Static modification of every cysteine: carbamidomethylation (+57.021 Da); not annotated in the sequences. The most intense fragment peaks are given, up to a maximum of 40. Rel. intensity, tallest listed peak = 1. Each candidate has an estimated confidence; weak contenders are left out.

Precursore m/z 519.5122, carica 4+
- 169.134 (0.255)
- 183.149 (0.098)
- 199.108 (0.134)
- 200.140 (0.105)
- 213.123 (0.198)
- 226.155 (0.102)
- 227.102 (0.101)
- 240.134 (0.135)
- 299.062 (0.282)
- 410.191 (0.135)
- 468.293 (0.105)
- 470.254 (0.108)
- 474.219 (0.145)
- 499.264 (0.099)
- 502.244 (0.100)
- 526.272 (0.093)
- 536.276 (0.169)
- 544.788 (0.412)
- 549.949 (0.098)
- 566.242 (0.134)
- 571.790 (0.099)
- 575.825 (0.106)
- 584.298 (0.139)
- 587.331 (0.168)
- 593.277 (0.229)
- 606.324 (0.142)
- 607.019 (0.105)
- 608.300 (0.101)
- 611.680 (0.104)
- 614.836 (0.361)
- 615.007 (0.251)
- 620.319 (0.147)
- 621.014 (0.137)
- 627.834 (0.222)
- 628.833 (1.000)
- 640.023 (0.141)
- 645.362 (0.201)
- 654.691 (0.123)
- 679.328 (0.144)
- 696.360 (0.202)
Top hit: KPCLNVYRGPAPESEKET - high
Modifications: only the fixed ones
Elemental formula: C89H143N25O30S
Calculated mass: 2074.0153 Da
Error: +2.1 ppm
Matched intensity: 34%
Bond coverage: 5 of 17
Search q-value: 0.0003
Source protein: Mast cell carboxypeptidase A (Cpa3, P15089)
Organism: Mus musculus
Precursor neutral mass: 2074.020 Da
Residues whose order the peaks leave open: K1-P2, C3-L4, N5-G9, P10-A11, P12-E13, S14-T18
What each peak is:
  226.155 b2
  410.191 y7²⁺
  474.219 int. ESEK
  499.264 b4
  536.276 b9-NH3²⁺
  544.788 b9²⁺
  593.277 y5
  620.319 b11-NH3²⁺
  628.833 b11²⁺

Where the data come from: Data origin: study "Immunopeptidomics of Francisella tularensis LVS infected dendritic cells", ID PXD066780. Enzyme: none (no digestion step). Acquired on Q Exactive.